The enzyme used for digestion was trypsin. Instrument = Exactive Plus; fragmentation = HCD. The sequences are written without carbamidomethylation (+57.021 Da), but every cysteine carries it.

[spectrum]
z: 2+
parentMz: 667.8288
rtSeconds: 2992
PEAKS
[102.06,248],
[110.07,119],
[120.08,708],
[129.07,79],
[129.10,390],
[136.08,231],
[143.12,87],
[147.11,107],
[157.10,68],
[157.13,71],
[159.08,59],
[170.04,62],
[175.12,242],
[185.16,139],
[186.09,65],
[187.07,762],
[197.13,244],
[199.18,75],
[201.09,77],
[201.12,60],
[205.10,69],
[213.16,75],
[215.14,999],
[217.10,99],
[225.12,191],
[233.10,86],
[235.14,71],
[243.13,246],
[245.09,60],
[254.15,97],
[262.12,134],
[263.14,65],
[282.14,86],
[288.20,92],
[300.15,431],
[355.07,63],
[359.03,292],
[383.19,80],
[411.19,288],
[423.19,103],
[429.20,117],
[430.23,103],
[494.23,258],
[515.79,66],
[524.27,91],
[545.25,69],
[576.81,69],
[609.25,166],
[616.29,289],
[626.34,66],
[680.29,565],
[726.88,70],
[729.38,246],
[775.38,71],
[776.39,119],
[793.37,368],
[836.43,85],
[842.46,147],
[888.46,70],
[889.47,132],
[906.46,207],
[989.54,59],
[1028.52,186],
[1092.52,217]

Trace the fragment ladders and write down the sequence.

Since the precursor at m/z 667.8288 has charge 2+, its neutral mass is 1333.643 Da.

y ladder, starting at 19.018 for water plus a proton, read from the C-terminus:
y1 147.11: +128.09 = K
y3 423.19: +276.08 = a gap consistent with E + M(+15.99)
y4 494.23: +71.04 = A
y5 609.25: +115.02 = D
y6 680.29: +71.04 = A
y7 793.37: +113.08 = L/I
y8 906.46: +113.09 = L/I
y 1092.52: +186.06 = a gap consistent with W, or A + D, or E + G
Last y ion to whole peptide (MH+): 242.13 = a gap consistent with E + L/I, or K + N

For the b series, read from the N-terminus and start from a proton (1.007):
b2 243.13: +242.12 = a gap consistent with E + L/I, or K + N
b3 300.15: +57.02 = G
b4 429.20: +129.05 = E

Sequence with mass gaps: <gap 242.12>GELLADA<gap 276.08>K. I and L are not distinguished.

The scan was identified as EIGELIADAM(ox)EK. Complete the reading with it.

Gap 242.12 -> EI (242.127)
Gap 276.08 -> M(ox)E (276.078)
Whole peptide: calculated 1333.644 Da, measured 1333.643.

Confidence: confident, 99%
Matched peaks: 147.11 y1 | 423.19 y3 | 494.23 y4 | 609.25 y5 | 680.29 y6 | 793.37 y7 | 906.46 y8 | 1092.52 y10 | 243.13 b2 | 300.15 b3 | 429.20 b4 | 129.10 y1-H2O | 430.23 y4-CH4SO | 545.25 y5-CH4SO | 616.29 y6-CH4SO | 729.38 y7-CH4SO | 842.46 y8-CH4SO | 1028.52 y10-CH4SO | 225.12 b2-H2O | 282.14 b3-H2O | 411.19 b4-H2O | 524.27 b5-H2O | 102.06 a1 | 215.14 a2 | 159.08 internal GE-CO | 187.07 internal GE